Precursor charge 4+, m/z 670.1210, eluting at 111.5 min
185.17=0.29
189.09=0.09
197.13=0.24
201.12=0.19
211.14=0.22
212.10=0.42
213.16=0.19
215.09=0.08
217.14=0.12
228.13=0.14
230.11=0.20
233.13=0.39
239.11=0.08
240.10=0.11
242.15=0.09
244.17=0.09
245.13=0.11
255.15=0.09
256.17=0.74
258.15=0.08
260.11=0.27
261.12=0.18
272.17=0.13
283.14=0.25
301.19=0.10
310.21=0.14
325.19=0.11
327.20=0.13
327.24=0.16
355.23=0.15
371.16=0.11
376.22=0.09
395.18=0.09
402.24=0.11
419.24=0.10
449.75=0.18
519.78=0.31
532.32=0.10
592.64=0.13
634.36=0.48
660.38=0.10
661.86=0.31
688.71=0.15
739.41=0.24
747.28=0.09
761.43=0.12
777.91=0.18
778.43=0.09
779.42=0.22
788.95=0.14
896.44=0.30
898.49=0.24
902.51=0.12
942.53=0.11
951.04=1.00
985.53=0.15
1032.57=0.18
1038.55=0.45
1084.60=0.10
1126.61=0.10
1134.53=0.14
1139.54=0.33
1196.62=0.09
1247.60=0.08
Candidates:
1. AALVAGMYPNLVHVDRENVILTGPK, probability 0.99
Mods: none
Molecular formula: C120H197N33O34S
Calculated mass: 2676.4421 Da
Bonds covered: 11 of 24
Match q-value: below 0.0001
Source protein: 3'-5' RNA helicase YTHDC2 (Ythdc2, B2RR83)
Protein positions: 988-1012
Species: Mus musculus
Peak assignments: 228.13 is int. VAG | 244.17 is y2 | 256.17 is b3 | 260.11 is int. AGM | 301.19 is y3 | 325.19 is int. PNL | 327.20 is int. NLV | 327.24 is a4 | 355.23 is b4 | 376.22 is y10^3+ | 402.24 is y4 | 634.36 is y17^3+ | 660.38 is int. PNLVHV | 688.71 is y18^3+ | 739.41 is y13^2+ | 788.95 is y14^2+ | 902.51 is y16^2+ | 942.53 is y17-17^2+ | 951.04 is y17^2+ | 1032.57 is y18^2+
Another precursor seems to contribute: AASAPYFEILEK (2+, m/z 669.85): 230.11 is b3 | 778.43 is y6 | 1038.55 is y8 | 1196.62 is y10

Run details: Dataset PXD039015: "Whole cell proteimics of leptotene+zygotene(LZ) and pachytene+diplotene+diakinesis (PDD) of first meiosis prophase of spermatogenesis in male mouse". Taxon: Mus musculus. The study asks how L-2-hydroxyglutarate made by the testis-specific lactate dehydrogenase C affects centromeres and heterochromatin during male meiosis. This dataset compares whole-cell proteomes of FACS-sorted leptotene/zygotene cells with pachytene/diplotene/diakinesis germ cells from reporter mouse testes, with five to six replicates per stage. The digest was prepared with trypsin. How were the spectra acquired? On Q Exactive Plus, using HCD.